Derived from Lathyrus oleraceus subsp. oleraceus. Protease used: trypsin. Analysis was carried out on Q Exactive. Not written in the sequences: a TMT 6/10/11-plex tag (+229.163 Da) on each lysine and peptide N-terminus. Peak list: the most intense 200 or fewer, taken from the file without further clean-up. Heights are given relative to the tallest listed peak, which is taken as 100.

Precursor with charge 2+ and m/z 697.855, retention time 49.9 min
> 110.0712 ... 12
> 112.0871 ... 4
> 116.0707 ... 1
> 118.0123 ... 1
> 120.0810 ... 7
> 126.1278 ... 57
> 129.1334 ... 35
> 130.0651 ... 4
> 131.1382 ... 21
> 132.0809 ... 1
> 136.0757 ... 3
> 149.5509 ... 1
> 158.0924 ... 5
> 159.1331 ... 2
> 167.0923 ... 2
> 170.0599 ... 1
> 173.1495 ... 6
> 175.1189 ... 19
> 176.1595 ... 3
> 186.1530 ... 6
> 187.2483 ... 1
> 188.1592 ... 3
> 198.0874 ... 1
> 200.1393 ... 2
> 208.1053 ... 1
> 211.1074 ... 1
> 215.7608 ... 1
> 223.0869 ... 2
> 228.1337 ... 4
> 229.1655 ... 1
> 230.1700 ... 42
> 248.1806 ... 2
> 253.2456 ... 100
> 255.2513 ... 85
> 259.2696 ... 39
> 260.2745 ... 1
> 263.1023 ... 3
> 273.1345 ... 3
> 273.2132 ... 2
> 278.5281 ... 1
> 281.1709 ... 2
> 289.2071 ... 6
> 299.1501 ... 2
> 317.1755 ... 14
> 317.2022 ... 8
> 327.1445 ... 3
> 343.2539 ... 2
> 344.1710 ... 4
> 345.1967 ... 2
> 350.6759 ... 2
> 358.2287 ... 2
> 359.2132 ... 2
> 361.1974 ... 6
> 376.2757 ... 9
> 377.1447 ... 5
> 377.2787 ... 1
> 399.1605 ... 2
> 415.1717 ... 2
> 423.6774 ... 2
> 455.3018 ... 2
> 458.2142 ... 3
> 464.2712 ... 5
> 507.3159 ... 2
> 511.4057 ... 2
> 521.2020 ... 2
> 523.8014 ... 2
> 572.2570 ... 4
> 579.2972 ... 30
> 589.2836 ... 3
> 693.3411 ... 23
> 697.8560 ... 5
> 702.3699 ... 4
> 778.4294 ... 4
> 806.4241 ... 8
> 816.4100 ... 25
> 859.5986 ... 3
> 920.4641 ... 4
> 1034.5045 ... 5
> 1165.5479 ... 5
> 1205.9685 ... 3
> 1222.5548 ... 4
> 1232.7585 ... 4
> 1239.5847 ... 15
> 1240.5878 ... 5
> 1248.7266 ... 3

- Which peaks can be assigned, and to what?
  y_1 +R: 175.1189
y_2 +W: 361.1974
y_4 +NN: 589.2836
y_5 +L: 702.3699
y_6 +N: 816.4100
b_1 +S: 317.2022
b_2 +F: 464.2712
b_3 +D: 579.2972
b_4 +N: 693.3411
b_5 +L: 806.4241
b_6 +N: 920.4641
b_7 +N: 1034.5045
y_1-NH3: 158.0924
y_2-NH3: 344.1710
y_3-NH3: 458.2142
y_4-NH3: 572.2570
a_1: 289.2071
a_5: 778.4294
prec(2+): 697.8560
FDN internal: 377.1447
NNW internal: 415.1717
imm R-NH3: 112.0871
imm F: 120.0810
tag ion: 230.1700
tag reporter: 126.1278
tag reporter: 129.1334
tag reporter: 131.1382

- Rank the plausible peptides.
  * SFDNLNNWR - 99%

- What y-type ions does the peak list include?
  y1, y2, y4, y5 and y6.

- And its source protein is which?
  Ras-related protein Rab7 (P31022, Pisum sativum), residues 95 to 103.

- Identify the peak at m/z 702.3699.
  That peak, m/z 702.3699, is y_5: the last 5 residues (LNNWR), charge 1+.

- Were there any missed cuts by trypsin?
  Count: 0.